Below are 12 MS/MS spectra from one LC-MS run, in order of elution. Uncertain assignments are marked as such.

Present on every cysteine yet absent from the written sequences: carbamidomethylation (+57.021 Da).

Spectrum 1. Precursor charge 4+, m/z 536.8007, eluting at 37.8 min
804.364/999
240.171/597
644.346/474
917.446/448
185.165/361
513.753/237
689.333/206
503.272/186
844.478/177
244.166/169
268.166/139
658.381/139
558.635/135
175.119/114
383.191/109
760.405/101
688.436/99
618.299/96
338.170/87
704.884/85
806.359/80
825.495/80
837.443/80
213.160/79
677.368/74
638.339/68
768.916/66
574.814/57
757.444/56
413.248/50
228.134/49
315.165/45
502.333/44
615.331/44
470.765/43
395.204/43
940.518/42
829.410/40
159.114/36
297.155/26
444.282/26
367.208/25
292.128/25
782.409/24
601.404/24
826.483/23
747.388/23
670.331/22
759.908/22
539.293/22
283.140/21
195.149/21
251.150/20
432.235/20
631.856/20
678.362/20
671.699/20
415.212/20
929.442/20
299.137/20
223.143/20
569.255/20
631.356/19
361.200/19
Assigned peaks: y1 +R 175.12; y4 +TLL 502.33; y5 +V 601.40; y6 +S 688.44; y7 +H 825.50; y7²⁺ 413.25; y8 +D 940.52; y8²⁺ 470.77; y9²⁺ +H 539.29; y10²⁺ +A 574.81; y11²⁺ +I 631.36; y12²⁺ +F 704.88; y13²⁺ +Q 768.92; y14²⁺ +H 837.44; y14³⁺ 558.64; y16³⁺ +GI 615.33; y17³⁺ +S 644.35; y18³⁺ +V 677.37; b2 +LV 213.16; y13-H2O²⁺ 759.91; y13-NH3²⁺ 760.41; b2-H2O 195.15; a2 185.17; internal-SGIH 395.20; y11²⁺ iso1 631.86
Interpretation: LVSGIHQFIAHDHSVTLLR selected as M+1
Reliability: very high

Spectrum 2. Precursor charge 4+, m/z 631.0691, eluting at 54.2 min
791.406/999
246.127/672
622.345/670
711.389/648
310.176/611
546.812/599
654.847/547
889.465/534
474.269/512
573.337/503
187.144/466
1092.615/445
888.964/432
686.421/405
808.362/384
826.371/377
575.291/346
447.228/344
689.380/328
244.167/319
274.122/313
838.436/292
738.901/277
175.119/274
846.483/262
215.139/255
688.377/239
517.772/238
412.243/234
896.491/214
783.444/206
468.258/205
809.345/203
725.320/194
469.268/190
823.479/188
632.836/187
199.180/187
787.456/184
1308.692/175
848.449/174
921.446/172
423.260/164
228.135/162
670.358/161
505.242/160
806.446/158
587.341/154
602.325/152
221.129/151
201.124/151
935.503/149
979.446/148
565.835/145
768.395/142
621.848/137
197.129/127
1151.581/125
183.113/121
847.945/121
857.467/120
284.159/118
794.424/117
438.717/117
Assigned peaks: y2 +YK 310.18; y3 +I 423.26; y6 +DMV 768.40; y7 +K 896.49; y9 +PV 1092.62; y9²⁺ 546.81; y11 +SE 1308.69; y11²⁺ 654.85; y12²⁺ +I 711.39; y13²⁺ +C 791.41; y14²⁺ +L 847.95; b4 505.24; b6 +YG 725.32; b7 +T 826.37; y10-H2O²⁺ 602.33; y15-H2O²⁺ 889.47; b7-H2O 808.36; b7-NH3 809.35; b8-H2O 921.45; internal-PVKDMV 670.36; y14²⁺ iso1 848.45
Interpretation: NDKFYGTLCISEPVKDMVIYK selected as M+1
Reliability: very high

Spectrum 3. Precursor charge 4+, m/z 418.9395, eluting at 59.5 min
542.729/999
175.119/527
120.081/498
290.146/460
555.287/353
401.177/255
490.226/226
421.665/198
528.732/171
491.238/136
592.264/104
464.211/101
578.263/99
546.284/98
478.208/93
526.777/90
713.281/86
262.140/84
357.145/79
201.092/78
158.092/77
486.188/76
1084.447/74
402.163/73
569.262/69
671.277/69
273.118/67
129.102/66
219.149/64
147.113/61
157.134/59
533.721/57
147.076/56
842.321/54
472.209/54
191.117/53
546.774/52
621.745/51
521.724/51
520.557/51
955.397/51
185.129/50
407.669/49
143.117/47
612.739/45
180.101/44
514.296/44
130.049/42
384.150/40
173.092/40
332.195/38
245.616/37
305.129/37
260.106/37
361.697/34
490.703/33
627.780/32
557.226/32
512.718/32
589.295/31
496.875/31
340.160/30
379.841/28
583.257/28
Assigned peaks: y1 +R 175.12; y2 +D 290.15; y4 +AE 490.23; y4²⁺ 245.62; y5 +V 589.30; y9²⁺ 557.23; y10²⁺ +E 621.75; y11²⁺ +V 671.28; b2 +LA 185.13; b3 +F 332.20; b6 +VED[+37.9469] 713.28; b7 +E 842.32; b8 +L 955.40; b9 +E 1084.45; y1-NH3 158.09; y2-NH3 273.12; y3-H2O 401.18; y3-NH3 402.16; y3-H2O²⁺ 201.09; y4-H2O 472.21; y10-H2O²⁺ 612.74; a2 157.13; imm(F) 120.08
Interpretation: LAFVEDELEVAEDR with a calcium ion in place of two protons (+37.947 Da) (unlocalised)
Reliability: high

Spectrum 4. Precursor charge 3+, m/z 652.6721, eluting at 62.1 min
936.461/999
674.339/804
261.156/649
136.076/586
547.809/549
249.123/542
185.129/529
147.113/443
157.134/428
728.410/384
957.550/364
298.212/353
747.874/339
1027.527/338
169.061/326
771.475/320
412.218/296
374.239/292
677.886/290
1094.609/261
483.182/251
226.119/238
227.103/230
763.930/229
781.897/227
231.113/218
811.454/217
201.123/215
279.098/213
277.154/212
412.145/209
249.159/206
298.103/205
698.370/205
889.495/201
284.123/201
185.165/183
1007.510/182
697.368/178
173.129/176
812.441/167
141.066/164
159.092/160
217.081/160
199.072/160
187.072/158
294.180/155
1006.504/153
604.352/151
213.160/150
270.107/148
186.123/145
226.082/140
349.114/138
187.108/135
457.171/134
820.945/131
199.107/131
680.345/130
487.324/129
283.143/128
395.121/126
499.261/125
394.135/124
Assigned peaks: y8 936.46; y12²⁺ 674.34; y13²⁺ +F 747.87; b2 +AL 185.13; b3 +L 298.21; a2 157.13; internal-PEG 284.12; internal-PEGK 412.22; imm(Y) 136.08
Interpretation: ALLYFPEGKPGLFEMSR selected as M+1
Reliability: low

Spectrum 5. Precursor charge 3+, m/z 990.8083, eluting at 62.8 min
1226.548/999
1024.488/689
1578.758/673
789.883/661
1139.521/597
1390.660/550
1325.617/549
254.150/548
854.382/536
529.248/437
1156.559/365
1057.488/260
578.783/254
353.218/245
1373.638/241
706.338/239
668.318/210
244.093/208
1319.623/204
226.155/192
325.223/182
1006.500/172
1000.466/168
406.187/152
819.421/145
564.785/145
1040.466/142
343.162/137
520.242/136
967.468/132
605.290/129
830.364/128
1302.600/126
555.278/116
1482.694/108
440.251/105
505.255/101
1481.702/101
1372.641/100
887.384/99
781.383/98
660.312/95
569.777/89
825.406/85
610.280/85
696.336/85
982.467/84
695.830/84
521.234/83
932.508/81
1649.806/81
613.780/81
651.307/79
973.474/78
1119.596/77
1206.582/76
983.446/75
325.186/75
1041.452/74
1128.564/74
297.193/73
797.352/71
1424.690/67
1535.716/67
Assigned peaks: y3 +CAR 406.19; y4 +V 505.26; y5 +Y 668.32; y7 +GE 854.38; y8 +I 967.47; y9 +G 1024.49; y10 +N[+0.9840] 1139.52; y11 +S 1226.55; y11²⁺ 613.78; y12 +V 1325.62; y13 +V 1424.69; y14 +G 1481.70; y15 +P 1578.76; y15²⁺ 789.88; y16 +A 1649.81; y16²⁺ 825.41; b5 610.28; b7 +GY 830.36; b8 +G 887.38; b9 +L 1000.47; b10 +G 1057.49; b10²⁺ 529.25; b11 +V 1156.56; b11²⁺ 578.78; b12 +Y 1319.62; b12²⁺ 660.31; b13 +A 1390.66; b13²⁺ 695.83; y24-H2O²⁺ 1206.58; b4-H2O 521.23; b9-NH3 983.45; b10-NH3 1040.47; b10-H2O²⁺ 520.24; b11-H2O²⁺ 569.78; b12-NH3 1302.60; b12-H2O²⁺ 651.31; b13-H2O 1372.64; b13-NH3 1373.64; a11 1128.56; internal-PGV 254.15; internal-APGV 325.19; internal-N[+0.9840]GIG 343.16; internal-PGVV 353.22; internal-PGVVS 440.25; internal-PGVVSN[+0.9840] 555.28; b13²⁺ iso1 696.34; y14 iso1 1482.69
Interpretation: QICHAGYGLGVYAPGVVSN[+0.9840]GIGEYVCAR selected as M+2
Reliability: high

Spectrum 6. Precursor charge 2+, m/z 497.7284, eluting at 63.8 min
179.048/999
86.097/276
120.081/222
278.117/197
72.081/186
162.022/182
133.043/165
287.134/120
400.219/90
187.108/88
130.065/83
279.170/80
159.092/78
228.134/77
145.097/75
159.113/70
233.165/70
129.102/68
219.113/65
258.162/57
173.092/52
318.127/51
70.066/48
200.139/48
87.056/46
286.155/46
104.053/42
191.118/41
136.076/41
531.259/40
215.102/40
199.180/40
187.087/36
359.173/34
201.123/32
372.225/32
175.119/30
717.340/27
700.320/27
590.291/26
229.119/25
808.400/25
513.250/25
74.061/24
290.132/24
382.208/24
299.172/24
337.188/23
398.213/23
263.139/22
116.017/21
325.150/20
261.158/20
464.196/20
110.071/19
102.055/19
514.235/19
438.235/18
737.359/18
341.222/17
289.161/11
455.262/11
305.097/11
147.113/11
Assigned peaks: y1 +C 179.05; y2 +V 278.12; y3 +W 464.20; b2 +TA 173.09; b3 +N 287.13; b4 +L 400.22; b5 +M 531.26; b6 +W 717.34; b4-H2O 382.21; b5-H2O 513.25; b5-NH3 514.24; a1 74.06; a2 145.10; a4 372.23; internal-NL-CO 200.14; internal-NL 228.13; internal-WV-CO 258.16; internal-WV 286.16; internal-MW-CO 290.13; internal-ANL 299.17; internal-MW 318.13; internal-NLM 359.17; imm(V) 72.08; imm(L/I) 86.10; imm(N) 87.06; imm(M) 104.05; imm(C(cam)) 133.04; imm(W) 159.09
Interpretation: TANLMWVC
Reliability: very high

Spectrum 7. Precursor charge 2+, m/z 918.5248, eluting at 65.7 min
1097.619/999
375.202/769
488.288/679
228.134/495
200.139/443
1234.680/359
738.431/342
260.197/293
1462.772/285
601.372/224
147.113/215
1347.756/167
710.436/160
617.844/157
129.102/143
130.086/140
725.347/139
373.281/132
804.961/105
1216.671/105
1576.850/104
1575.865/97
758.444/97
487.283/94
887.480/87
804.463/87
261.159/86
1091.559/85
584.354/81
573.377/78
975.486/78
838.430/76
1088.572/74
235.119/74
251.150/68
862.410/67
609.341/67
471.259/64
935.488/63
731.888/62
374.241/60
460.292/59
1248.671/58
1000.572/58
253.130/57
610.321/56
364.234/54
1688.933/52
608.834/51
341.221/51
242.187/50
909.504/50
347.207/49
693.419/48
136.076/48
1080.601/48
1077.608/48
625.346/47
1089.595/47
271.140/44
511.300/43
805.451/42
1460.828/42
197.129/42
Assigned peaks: y1 +K 147.11; y2 +L 260.20; y3 +I 373.28; y7 758.44; y8 +E 887.48; y9 +I 1000.57; y10 +P 1097.62; y11 +H 1234.68; y11²⁺ 617.84; y14²⁺ +FLL 804.46; b2 +NI 228.13; b3 +F 375.20; b4 +L 488.29; b5 +L 601.37; b6 +H 738.43; b9 +PIE 1077.61; b11 +GN 1248.67; b12 +V 1347.76; b13 +D 1462.77; b13²⁺ 731.89; b14 +I 1575.87; b15 +L 1688.93; y1-H2O 129.10; y1-NH3 130.09; y2-H2O 242.19; y10-NH3 1080.60; y11-H2O 1216.67; y11-H2O²⁺ 608.83; b4-NH3 471.26; a2 200.14; a3 347.21; a4 460.29; a5 573.38; a6 710.44; precursor-NH3²⁺ 909.50; internal-HP 235.12; internal-LH 251.15; internal-IF 261.16; internal-GNV 271.14; internal-LLH 364.23; internal-FLLH 511.30; internal-PIEGNV 610.32; y14²⁺ iso1 804.96
Interpretation: NIFLLHPIEGNVDILK selected as M+1
Reliability: very high

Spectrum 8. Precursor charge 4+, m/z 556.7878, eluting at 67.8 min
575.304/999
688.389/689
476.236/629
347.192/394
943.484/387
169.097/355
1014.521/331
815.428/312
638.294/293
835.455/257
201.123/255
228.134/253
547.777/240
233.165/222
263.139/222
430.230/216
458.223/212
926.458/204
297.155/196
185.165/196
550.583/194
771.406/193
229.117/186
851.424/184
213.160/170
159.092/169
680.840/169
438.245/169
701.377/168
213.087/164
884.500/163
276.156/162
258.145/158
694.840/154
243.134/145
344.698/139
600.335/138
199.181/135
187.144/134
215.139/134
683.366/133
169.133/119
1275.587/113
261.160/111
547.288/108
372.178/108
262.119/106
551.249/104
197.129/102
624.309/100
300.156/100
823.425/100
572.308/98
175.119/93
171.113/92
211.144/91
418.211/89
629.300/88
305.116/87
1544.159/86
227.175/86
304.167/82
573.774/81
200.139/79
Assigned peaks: y2 +EK 276.16; y3 +A 347.19; y4 +E 476.24; y5 +V 575.30; y6 +L 688.39; y6²⁺ 344.70; y7 +F 835.46; b3 +VGF 304.17; b4 +N 418.21; b11²⁺ 573.77; b12 +E 1275.59; b12²⁺ 638.29; b13²⁺ +L 694.84; y2-H2O 258.15; y4-H2O 458.22; b12-H2O²⁺ 629.30; internal-VEA 300.16; internal-LEE 372.18
Interpretation: VGFNGGDEKLEELFLVEAEK selected as M+1
Reliability: very high

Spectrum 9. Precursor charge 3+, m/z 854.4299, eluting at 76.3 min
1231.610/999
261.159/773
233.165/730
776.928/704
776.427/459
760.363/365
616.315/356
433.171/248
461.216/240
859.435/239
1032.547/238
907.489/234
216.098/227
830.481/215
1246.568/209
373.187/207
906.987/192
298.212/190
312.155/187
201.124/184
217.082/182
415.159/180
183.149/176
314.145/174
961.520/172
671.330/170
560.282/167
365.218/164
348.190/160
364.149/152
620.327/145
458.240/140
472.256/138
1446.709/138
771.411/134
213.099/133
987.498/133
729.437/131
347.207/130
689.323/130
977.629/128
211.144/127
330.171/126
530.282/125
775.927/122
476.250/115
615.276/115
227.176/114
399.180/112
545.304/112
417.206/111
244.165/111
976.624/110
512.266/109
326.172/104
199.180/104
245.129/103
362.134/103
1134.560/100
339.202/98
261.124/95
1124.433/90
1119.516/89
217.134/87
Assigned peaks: y4 545.30; y6 +LA 729.44; y6²⁺ 365.22; y7 +T 830.48; y8 +M 961.52; y9 +A 1032.55; b2 +SI 201.12; b4 +SE 417.21; b5 +I 530.28; y8-H2O²⁺ 472.26; b4-H2O 399.18; b5-H2O 512.27
Interpretation: SISEIIIDDPNSENAMTLAEQLR selected as M+2
Reliability: high

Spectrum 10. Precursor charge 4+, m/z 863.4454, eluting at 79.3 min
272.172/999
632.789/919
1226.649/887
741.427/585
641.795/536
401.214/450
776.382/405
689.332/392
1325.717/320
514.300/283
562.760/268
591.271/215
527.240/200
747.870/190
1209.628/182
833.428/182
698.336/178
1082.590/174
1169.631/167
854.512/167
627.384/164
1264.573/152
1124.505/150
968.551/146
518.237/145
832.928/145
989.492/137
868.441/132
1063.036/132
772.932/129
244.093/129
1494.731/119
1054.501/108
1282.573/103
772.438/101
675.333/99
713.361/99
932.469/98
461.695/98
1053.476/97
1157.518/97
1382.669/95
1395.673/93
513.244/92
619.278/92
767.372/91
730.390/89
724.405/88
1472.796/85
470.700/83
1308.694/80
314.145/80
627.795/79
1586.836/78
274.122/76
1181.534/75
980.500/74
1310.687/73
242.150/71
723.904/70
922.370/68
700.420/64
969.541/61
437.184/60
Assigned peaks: y2 +PR 272.17; y3 +E 401.21; y4 +L 514.30; y5 +L 627.38; y6 +N 741.43; y7 +I 854.51; y8 +N 968.55; y9 +N 1082.59; y10 +S 1169.63; y11 +G 1226.65; y12 +V 1325.72; y13 +F 1472.80; y14 +N 1586.84; b9²⁺ 470.70; b10 +L 1053.48; b10²⁺ 527.24; b11 +A 1124.51; b11²⁺ 562.76; b12 +G 1181.53; b12²⁺ 591.27; b13 +T 1282.57; b13²⁺ 641.80; b14 +I 1395.67; b14²⁺ 698.34; b15 +V 1494.73; b15²⁺ 747.87; b16²⁺ +G 776.38; b17²⁺ +L 832.93; b18²⁺ +A 868.44; b19²⁺ +Q 932.47; b20²⁺ +N 989.49; b21²⁺ +F 1063.04; y6-NH3 724.41; y11-NH3 1209.63; y12-NH3 1308.69; b6-H2O 619.28; b9-H2O 922.37; b9-H2O²⁺ 461.70; b10-H2O²⁺ 518.24; b13-H2O 1264.57; b13-H2O²⁺ 632.79; b14-H2O²⁺ 689.33; b16-H2O²⁺ 767.37; internal-LAG 242.15; internal-AQN 314.15; b17²⁺ iso1 833.43
Interpretation: AAYHHGDTSLAGTIVGLAQNFVGSNNINLLEPR selected as M+1
Reliability: very high

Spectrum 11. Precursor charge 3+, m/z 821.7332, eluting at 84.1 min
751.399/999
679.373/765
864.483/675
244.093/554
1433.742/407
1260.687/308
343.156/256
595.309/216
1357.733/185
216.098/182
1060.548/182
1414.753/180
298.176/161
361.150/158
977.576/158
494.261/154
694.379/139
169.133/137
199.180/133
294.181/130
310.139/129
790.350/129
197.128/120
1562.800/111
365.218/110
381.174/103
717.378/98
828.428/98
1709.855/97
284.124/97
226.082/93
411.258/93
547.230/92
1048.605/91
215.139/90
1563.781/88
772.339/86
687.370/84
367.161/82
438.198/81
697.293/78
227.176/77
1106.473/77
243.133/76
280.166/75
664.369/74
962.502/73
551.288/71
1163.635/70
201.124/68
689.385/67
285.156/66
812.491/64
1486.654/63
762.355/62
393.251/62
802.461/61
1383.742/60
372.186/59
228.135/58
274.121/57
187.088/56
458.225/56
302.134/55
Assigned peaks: y2 +FK 294.18; y3 +A 365.22; y4 +E 494.26; y5 +T 595.31; y6 +V 694.38; y7 +G 751.40; y8 +L 864.48; y9 +I 977.58; y10 +A 1048.61; y11 +D 1163.64; y12 +P 1260.69; y13 +P 1357.73; y13²⁺ 679.37; y14 +G 1414.75; b3 +SSW 361.15; b4 +W 547.23; b7 +SGV 790.35; b10 +QMG 1106.47; b14 1486.65; y16-H2O²⁺ 828.43; b7-H2O 772.34; a7 762.36; internal-IL-CO 199.18; internal-VT 201.12; internal-IL 227.18; internal-VQ 228.14; internal-SW 274.12; internal-PDA 284.12; internal-GVQ 285.16; internal-TEA 302.13; internal-PPD 310.14; internal-GPPD 367.16; internal-SGVQ 372.19; internal-PPDA 381.17
Interpretation: SSWWSGVQMGPPDAILGVTEAFK
Reliability: high

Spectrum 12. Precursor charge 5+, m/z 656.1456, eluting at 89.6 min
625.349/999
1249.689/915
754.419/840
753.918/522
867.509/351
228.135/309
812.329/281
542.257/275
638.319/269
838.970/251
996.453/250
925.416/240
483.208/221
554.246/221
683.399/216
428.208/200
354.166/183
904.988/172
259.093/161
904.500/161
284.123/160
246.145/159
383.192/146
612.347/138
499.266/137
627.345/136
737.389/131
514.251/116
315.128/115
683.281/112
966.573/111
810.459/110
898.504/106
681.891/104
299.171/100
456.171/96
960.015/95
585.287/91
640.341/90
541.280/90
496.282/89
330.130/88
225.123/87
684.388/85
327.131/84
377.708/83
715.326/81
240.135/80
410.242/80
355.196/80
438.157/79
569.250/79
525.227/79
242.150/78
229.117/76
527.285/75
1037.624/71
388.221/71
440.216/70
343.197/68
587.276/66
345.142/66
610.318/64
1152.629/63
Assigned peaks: y4 499.27; y5 +L 612.35; y8 +LAA 867.51; y9 +V 966.57; y11 +DA 1152.63; y12 +P 1249.69; y12²⁺ 625.35; y13²⁺ +I 681.89; y15²⁺ +GS 753.92; y16²⁺ +I 810.46; y17²⁺ +G 838.97; y18²⁺ +M 904.50; b2 +NI 228.14; b3 +A 299.17; b5 +EN 542.26; y19-NH3²⁺ 960.02; b5-NH3 525.23; b6-NH3 638.32; b7-NH3 737.39; internal-VE 229.12; internal-LQ 242.15; internal-PDA 284.12; internal-AEN 315.13; internal-TLQ 343.20; internal-DGAT 345.14; internal-GSIP 355.20; internal-PDAV 383.19; y15²⁺ iso1 754.42
Interpretation: NIAENLVEDGATLQMGIGSIPDAVLAALTNHK selected as M+1
Reliability: very high

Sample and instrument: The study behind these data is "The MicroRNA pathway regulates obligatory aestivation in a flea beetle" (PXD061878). Source species: Psylliodes chrysocephalus. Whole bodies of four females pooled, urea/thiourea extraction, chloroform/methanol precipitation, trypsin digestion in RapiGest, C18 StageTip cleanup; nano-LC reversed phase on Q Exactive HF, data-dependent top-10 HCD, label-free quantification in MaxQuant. The enzyme used for digestion was trypsin. These are HCD spectra.